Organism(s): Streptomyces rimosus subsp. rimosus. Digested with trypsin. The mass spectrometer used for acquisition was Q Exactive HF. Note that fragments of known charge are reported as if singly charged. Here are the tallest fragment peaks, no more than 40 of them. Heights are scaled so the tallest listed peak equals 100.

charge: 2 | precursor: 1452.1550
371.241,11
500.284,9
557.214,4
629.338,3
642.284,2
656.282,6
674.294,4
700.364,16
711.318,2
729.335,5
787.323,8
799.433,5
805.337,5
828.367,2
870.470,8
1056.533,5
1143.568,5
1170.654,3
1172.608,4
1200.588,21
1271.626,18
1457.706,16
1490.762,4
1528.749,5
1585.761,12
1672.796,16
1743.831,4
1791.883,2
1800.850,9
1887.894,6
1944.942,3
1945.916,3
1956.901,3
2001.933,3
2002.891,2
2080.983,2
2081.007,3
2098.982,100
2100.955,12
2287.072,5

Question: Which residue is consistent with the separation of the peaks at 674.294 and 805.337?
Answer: The spacing of 131.043 matches methionine (M), whose residue mass is 131.040.

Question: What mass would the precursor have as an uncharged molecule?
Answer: It is 2902.295 Da, since (m/z − 1.00728) × 2 gives that value.

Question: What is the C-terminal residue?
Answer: Arginine, R.

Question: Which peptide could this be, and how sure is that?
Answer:
  MVGGAGGSGMPGGSGASGAWAGSGEAVAEEPVR (near certain, 99%)

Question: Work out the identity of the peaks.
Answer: 2098.982 -> y23 | 1200.588 -> y12 | 1271.626 -> y13 | 1457.706 -> y14 | 700.364 -> y6 | 1672.796 -> y17 | 1585.761 -> y16 | 371.241 -> y3 | 1800.850 -> y19 | 500.284 -> y4 | 787.323 -> b10-H2O | 870.470 -> y8 | 1887.894 -> y20 | 656.282 -> b9-H2O | 1528.749 -> y15 | 1056.533 -> y10 | 799.433 -> y7 | 1143.568 -> y11 | 805.337 -> b10 | 674.294 -> b9 | 1743.831 -> y18 | 2001.933 -> y22 | 2080.983 -> y23-H2O

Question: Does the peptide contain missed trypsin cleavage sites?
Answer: None were missed.

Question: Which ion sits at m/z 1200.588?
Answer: m/z 1200.588 is labelled y12, which refers to the last 12 residues (GSGEAVAEEPVR), charge 1+.